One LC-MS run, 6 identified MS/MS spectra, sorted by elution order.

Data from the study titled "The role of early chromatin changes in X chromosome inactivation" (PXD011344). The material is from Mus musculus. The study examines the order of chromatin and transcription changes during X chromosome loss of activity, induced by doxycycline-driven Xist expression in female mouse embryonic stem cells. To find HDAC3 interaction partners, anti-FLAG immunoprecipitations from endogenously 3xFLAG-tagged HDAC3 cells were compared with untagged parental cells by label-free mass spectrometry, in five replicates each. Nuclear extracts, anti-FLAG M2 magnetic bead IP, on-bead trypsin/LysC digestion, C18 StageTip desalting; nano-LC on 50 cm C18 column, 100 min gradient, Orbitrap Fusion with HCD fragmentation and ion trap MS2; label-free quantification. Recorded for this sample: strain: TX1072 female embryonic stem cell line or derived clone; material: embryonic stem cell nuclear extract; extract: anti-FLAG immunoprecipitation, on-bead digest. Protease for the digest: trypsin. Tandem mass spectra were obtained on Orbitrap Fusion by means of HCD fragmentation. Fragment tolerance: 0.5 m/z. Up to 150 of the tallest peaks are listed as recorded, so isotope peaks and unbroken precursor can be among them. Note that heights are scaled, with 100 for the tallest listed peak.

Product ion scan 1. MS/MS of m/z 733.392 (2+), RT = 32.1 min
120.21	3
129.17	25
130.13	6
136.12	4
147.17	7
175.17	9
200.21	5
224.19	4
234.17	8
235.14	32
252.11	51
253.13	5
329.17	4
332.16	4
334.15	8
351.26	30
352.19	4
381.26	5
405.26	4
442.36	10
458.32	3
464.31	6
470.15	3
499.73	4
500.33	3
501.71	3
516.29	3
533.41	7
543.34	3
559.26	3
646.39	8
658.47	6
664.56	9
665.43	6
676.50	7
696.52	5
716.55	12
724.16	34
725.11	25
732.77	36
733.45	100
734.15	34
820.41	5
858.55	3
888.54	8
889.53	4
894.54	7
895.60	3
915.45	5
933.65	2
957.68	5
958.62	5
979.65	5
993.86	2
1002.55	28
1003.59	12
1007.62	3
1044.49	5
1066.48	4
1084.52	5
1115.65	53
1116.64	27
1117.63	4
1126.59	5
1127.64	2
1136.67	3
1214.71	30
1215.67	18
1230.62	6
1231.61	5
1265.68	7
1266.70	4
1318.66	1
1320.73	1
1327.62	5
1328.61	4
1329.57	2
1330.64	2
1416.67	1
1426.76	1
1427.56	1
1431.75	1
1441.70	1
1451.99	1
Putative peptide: NHVLNELIQTER
Estimated probability: 0.99
Molecular formula: C62H104N20O21; Theoretical neutral mass: 1464.7685 Da
Ions assigned: 175.17 (y1), 224.19 (a2), 234.17 (b2-H2O), 235.14 (b2-NH3), 252.11 (b2), 334.15 (b3-NH3), 351.26 (b3), 352.19 (b3 M+1), 405.26 (y3), 464.31 (b4), 501.71 (y8^2), 516.29 (y4-NH3), 533.41 (y4), 646.39 (y5), 676.50 (y11^2), 724.16 (precursor-H2O^2), 820.41 (b7), 888.54 (y7), 889.53 (y7 M+1), 915.45 (b8-H2O), 933.65 (b8), 1002.55 (y8), 1003.59 (y8 M+1), 1044.49 (b9-NH3), 1115.65 (y9), 1116.64 (y9 M+1), 1214.71 (y10), 1215.67 (y10 M+1)

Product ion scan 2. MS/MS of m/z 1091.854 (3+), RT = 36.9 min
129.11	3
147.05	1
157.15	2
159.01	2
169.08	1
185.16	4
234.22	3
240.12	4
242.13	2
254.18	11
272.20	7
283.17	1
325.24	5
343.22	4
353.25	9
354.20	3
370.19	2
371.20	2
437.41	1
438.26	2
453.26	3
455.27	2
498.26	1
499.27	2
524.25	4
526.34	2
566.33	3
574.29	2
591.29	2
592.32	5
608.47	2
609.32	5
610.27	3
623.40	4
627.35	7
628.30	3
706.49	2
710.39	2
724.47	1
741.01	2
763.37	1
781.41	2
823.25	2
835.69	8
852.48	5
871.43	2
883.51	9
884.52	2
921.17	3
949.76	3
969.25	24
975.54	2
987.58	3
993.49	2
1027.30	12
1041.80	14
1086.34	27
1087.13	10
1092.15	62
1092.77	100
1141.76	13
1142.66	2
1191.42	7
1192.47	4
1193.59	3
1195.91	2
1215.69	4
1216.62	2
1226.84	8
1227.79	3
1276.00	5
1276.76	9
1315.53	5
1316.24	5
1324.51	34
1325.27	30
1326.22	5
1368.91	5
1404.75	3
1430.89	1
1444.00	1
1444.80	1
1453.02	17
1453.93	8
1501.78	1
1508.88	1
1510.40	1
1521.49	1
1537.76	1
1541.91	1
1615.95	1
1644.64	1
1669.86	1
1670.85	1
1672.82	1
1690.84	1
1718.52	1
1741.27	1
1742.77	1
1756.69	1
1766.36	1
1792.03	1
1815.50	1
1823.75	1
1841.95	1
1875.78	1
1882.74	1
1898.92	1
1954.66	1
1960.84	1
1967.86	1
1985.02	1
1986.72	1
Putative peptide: EKGPSQPPTAAQPSGPVNMEETRPEGGYFSK
Estimated probability: 0.99
Molecular formula: C141H217N39O49S; Theoretical neutral mass: 3272.5408 Da
Ions assigned: 129.11 (y1-H2O), 147.05 (y1), 234.22 (y2), 240.12 (b2-H2O), 499.27 (b5), 526.34 (y4-H2O), 609.32 (b6-H2O), 627.35 (b6), 628.30 (b6 M+1), 706.49 (b7-H2O), 724.47 (b7), 883.51 (y25^3), 921.17 (y16^2), 949.76 (y17^2), 975.54 (b10-H2O), 1041.80 (y19^2), 1141.76 (y10), 1142.66 (y10 M+1), 1195.91 (b23^2), 1226.84 (y23^2), 1276.00 (y24^2), 1324.51 (y25^2)

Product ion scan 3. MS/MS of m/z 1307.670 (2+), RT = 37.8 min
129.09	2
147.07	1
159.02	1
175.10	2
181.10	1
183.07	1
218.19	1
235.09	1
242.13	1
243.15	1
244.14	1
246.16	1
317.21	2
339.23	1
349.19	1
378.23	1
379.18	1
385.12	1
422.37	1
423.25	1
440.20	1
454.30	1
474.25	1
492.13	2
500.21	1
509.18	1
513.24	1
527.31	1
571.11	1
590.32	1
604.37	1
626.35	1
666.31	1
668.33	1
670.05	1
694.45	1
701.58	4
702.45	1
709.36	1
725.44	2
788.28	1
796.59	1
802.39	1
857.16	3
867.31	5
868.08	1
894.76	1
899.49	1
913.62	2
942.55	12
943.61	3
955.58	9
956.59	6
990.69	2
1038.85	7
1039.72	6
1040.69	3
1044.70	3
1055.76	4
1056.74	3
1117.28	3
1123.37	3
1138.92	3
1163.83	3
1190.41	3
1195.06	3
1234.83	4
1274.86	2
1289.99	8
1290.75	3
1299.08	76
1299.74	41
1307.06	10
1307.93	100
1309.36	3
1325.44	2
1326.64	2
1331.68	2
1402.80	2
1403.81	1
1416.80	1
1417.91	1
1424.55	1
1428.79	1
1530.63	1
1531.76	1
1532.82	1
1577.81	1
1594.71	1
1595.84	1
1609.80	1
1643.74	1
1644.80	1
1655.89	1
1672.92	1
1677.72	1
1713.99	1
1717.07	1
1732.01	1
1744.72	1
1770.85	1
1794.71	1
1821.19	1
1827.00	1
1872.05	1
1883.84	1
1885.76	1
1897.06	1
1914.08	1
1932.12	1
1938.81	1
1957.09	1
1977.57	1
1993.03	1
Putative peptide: QPLTSPGSVSSSRDSSVPGSPSSIVAK
Estimated probability: 0.90
Molecular formula: C109H184N32O42; Theoretical neutral mass: 2613.3246 Da
Ions assigned: 129.09 (y1-H2O), 317.21 (y3), 701.58 (y7), 702.45 (y7 M+1), 867.31 (b9), 942.55 (y10), 943.61 (y10 M+1), 1044.70 (y22^2), 1138.92 (y24^2), 1195.06 (y25^2), 1299.08 (precursor-H2O^2)

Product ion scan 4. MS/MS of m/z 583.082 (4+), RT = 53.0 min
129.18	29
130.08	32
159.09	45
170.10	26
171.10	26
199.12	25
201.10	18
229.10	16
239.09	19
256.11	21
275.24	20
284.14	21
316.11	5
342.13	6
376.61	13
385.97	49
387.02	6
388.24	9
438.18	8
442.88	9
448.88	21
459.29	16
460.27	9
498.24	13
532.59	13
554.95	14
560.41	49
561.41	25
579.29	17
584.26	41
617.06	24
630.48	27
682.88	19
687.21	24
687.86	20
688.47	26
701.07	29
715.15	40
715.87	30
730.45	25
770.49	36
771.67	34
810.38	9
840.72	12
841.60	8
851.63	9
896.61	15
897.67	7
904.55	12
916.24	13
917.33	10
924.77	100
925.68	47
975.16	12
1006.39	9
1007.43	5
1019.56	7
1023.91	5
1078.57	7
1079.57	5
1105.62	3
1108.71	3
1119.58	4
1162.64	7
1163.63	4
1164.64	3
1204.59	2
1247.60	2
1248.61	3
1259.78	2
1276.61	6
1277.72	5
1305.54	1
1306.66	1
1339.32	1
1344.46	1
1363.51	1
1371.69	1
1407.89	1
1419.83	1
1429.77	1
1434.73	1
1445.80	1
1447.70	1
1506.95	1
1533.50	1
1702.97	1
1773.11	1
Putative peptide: WPPTPAPRPSTSLGNPLTALKK
Estimated probability: 0.99
Molecular formula: C107H173N29O29; Theoretical neutral mass: 2328.2954 Da
Ions assigned: 129.18 (y1-H2O), 130.08 (y1-NH3), 159.09 (imm(W)), 256.11 (a2), 275.24 (y2), 284.14 (b2), 385.97 (y7^2), 388.24 (y3), 442.88 (y8^2), 459.29 (y4), 560.41 (y5), 579.29 (b5), 617.06 (y18^3), 682.88 (y20^3), 770.49 (y7), 840.72 (y16^2), 924.77 (y18^2), 975.16 (y19^2), 1023.91 (y20^2), 1445.80 (b14)

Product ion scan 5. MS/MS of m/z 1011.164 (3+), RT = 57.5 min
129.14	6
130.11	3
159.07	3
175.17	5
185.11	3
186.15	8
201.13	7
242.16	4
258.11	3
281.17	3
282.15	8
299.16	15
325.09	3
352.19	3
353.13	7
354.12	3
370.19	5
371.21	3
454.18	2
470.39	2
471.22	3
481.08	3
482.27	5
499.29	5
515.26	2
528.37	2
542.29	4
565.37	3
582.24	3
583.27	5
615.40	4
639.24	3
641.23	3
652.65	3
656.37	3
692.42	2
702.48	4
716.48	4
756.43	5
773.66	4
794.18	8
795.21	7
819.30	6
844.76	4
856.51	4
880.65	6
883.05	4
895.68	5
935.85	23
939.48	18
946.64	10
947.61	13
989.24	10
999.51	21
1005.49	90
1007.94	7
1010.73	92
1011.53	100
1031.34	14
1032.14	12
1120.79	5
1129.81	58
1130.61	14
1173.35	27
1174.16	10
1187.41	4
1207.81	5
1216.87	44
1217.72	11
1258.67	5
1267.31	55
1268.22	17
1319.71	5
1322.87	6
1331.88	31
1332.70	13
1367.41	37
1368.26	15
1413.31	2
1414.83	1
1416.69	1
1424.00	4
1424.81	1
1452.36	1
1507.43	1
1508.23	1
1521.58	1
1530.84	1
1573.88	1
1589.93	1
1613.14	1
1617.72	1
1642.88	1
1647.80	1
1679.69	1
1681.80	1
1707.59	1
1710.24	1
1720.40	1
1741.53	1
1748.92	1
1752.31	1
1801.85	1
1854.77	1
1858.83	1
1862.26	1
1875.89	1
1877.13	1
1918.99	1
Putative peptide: QGLAETSSPVAISLRSDGSENLCTPQQSR
Estimated probability: 0.99
Molecular formula: C123H207N39O48S; Theoretical neutral mass: 3030.4676 Da
Ions assigned: 175.17 (y1), 186.15 (b2), 281.17 (b3-H2O), 282.15 (b3-NH3), 299.16 (b3), 352.19 (b4-H2O), 353.13 (b4-NH3), 370.19 (b4), 471.22 (a5), 482.27 (b5-NH3), 499.29 (b5), 582.24 (b6-H2O), 583.27 (b6-NH3), 615.40 (y5), 716.48 (y6), 819.30 (y7), 939.48 (y17^2), 1005.49 (precursor-H2O^3), 1031.34 (y19^2), 1129.81 (y21^2), 1173.35 (y22^2), 1216.87 (y23^2), 1267.31 (y24^2), 1319.71 (y12), 1331.88 (y25^2), 1367.41 (y26^2), 1424.00 (y27^2)

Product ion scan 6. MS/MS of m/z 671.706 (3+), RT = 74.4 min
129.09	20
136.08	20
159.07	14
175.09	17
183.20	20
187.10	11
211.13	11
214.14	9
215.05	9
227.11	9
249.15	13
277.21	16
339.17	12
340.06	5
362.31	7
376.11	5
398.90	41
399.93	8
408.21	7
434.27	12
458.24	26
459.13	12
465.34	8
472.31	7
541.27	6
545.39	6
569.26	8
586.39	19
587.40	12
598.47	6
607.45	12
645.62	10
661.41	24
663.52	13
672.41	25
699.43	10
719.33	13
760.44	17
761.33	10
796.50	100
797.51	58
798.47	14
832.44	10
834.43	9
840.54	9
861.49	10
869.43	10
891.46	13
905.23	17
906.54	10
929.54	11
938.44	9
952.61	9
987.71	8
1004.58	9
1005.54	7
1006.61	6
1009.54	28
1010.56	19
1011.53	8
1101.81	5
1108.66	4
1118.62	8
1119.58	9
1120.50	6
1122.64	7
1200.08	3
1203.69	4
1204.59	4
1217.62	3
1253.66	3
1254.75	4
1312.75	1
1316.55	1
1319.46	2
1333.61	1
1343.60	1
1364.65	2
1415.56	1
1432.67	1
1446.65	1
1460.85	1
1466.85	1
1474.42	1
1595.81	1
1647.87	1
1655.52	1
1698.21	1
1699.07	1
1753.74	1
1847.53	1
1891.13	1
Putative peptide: YLMLGQQAVGGVPIQPSVR
Estimated probability: 0.99
Molecular formula: C90H149N25O25S; Theoretical neutral mass: 2012.0877 Da
Ions assigned: 136.08 (imm(Y)), 175.09 (y1), 249.15 (a2), 277.21 (b2), 398.90 (y7^2), 408.21 (b3), 458.24 (y4), 569.26 (y5-NH3), 586.39 (y5), 699.43 (y6), 796.50 (y7), 797.51 (y7 M+1), 834.43 (b7), 861.49 (b17-H2O^2), 869.43 (y17^2), 905.23 (b8), 952.61 (y9), 1004.58 (b9), 1005.54 (b9 M+1), 1009.54 (y10), 1010.56 (y10 M+1), 1108.66 (y11), 1118.62 (b11), 1217.62 (b12)